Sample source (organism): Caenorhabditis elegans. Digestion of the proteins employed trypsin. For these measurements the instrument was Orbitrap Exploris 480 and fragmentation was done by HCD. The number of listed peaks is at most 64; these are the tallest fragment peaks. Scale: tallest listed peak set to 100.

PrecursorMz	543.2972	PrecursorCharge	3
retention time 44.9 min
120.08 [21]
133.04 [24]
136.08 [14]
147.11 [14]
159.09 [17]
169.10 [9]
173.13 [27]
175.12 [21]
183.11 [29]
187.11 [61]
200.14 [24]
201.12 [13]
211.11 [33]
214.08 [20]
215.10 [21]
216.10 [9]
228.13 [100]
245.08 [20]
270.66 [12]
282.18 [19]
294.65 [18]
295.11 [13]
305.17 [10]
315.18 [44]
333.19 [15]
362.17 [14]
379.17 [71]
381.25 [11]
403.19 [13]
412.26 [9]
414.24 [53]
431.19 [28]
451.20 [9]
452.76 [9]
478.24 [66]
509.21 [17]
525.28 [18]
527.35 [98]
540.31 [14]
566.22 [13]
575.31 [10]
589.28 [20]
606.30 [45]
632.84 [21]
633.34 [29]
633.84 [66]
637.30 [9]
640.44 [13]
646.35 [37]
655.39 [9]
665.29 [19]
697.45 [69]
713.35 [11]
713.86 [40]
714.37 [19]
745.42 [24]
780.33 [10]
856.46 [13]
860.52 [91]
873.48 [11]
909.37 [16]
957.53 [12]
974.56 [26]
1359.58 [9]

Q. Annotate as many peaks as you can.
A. y1 = 147.11; immonium W = 159.09; a2 = 200.14; b2-17 = 211.11; b2 = 228.13; y2 = 333.19; b4 = 412.26; b5 = 540.31; y4 = 575.31; y5 = 646.35; y6 = 745.42; y7 = 873.48

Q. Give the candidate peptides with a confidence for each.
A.
1. VQLAQSQQVAELWK: very strong, 99%

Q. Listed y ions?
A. y1, y2, y4, y5, y6 and y7.

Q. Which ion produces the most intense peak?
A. The peak at m/z 228.13 is the ion b2, which here means the first 2 residues (VQ), charge 1+.

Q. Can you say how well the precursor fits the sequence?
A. The calculated value is m/z 543.2983, and the resulting error is -2.0 ppm.

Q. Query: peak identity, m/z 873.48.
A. That's y7 at m/z 873.48, in other words the last 7 residues (QVAELWK), charge 1+.